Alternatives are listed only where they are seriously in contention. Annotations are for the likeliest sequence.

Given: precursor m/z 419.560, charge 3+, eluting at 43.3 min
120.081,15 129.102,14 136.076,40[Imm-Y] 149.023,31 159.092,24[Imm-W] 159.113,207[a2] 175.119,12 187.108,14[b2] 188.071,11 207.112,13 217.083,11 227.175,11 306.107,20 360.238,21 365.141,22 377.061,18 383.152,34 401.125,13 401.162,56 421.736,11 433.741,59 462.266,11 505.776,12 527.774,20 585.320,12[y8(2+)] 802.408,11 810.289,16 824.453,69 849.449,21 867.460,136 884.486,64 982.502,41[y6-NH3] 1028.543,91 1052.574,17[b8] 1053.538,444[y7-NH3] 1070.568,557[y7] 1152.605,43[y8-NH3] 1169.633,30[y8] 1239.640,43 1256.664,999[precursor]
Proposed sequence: SVAYRYRRW (prob. 0.90)
PTMs: none | Chemical formula: C58H85N19O13 | Calculated monoisotopic mass: 1255.6574 Da | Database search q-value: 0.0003 | Protein match: Eukaryotic translation initiation factor 3 subunit D (EIF3D, O15371) | Measured neutral mass: 1255.658 Da

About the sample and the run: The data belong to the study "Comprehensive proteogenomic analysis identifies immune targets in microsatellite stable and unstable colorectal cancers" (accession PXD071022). The origin of the sample is Homo sapiens. Recorded for this sample: material: primary tumor tissue (large intestine); clinical group: colorectal adenocarcinoma; extract: HLA class I peptides (W6/32 immunoprecipitation). The peptides under study were measured in the absence of a protease digestion step. The experiment used Orbitrap Ascend as its mass spectrometer.